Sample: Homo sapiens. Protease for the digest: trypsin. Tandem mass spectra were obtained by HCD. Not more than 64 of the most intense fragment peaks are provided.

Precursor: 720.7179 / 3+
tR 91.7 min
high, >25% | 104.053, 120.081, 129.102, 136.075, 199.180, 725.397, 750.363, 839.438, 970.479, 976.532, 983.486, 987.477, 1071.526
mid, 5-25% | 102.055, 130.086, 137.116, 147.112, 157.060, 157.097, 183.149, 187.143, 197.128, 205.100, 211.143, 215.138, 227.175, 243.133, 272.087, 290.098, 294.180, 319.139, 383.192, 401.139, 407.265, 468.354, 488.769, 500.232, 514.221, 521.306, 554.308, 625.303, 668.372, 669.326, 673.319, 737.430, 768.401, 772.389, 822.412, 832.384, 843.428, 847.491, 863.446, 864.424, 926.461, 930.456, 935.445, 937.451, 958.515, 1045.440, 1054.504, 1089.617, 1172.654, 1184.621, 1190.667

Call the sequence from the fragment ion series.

Precursor record: m/z 720.7179 | charge 3+ | neutral mass 2159.132 Da.

y ions read from the C-terminal end; the starting point is water plus a proton (19.018):
y1 147.112: +128.094 = K
y2 294.180: +147.068 = F
y3 407.265: +113.085 = L/I
y4 521.306: +114.041 = N
y5 668.372: +147.066 = F
y6 725.397: +57.025 = G
y7 839.438: +114.041 = N
y8 970.479: +131.041 = M
y9 1071.526: +101.047 = T
MH+ minus the last y ion: 1088.61 = a gap, not read here

Here is the b series, read from the N-terminus and starting from a proton (1.007):
b2 227.175: +226.168 = maybe L/I + L/I
b4 468.354: +241.179 = possibly K + L/I
b ion 847.491: +379.137 = a gap, not read here
b ion 976.532: +129.041 = E
b ion 1089.617: +113.085 = L/I
b ion 1190.667: +101.050 = T

Sequence with mass gaps: <226.168><241.179><379.137>ELTMNGFNLFK. Leu and Ile weigh the same, so both are written L.

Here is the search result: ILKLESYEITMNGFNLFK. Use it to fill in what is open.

226.168 Da is IL, whose residues add up to 226.168.
241.179 Da is KL, whose residues add up to 241.179.
379.137 Da is ESY, whose residues add up to 379.138.
The whole peptide comes to 2159.134 Da, against 2159.132 measured.

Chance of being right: 99%
Peak assignments: y1 at 147.112, y2 at 294.180, y3 at 407.265, y4 at 521.306, y5 at 668.372, y6 at 725.397, y7 at 839.438, y8 at 970.479, y9 at 1071.526, b2 at 227.175, b4 at 468.354, b7 at 847.491, b8 at 976.532, b8^2+ at 488.769, b9 at 1089.617, b10 at 1190.667, y1-H2O at 129.102, y1-NH3 at 130.086, y7-NH3 at 822.412, y9-NH3 at 1054.504, b8-H2O at 958.515, b10-H2O at 1172.654, a2 at 199.180, int(IT-CO) at 187.143, int(IT-H2O) at 197.128, int(IT) at 215.138, int(LE) at 243.133, int(NGF) at 319.139, immonium E at 102.055, immonium M at 104.053, immonium F at 120.081, immonium Y at 136.075